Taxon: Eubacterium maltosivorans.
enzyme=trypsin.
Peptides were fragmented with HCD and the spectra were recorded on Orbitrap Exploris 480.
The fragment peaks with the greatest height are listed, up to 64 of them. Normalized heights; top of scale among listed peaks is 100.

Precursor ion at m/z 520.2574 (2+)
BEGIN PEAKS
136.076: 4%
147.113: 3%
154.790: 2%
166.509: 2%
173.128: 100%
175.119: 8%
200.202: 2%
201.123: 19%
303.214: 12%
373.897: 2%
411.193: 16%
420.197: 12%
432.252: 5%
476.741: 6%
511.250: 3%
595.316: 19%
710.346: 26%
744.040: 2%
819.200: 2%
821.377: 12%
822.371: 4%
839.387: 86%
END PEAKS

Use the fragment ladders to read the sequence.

The precursor is at m/z 520.2574, its charge is 2+, and its neutral mass is 1038.500 Da.

The y series goes from the C-terminus, and its starting value is water plus a proton (19.018):
y1 175.119: +156.101 = R
y2 303.214: +128.095 = K
y3 432.252: +129.038 = E
y4 595.316: +163.064 = Y
y5 710.346: +115.030 = D
y6 839.387: +129.041 = E
Subtract the last y ion from the whole peptide (MH+): 200.12 = possibly L/I + S, or T + V (order not shown)

Together the steps give <gap 200.12>EDYEKR, with each open stretch written as its mass.

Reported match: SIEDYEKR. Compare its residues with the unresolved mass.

200.12 Da is SI, whose residues add up to 200.116.
Calculated mass 1038.498 Da; observed 1038.500 Da.

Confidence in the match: high, 99%
Fragment assignments: 173.128 -> a2, 839.387 -> y6, 710.346 -> y5, 201.123 -> b2, 595.316 -> y4, 411.193 -> y6-H2O++, 420.197 -> y6++, 303.214 -> y2, 821.377 -> y6-H2O, 175.119 -> y1, 476.741 -> y7++, 432.252 -> y3, 822.371 -> y6-NH3, 136.076 -> Y immonium, 511.250 -> parent-H2O++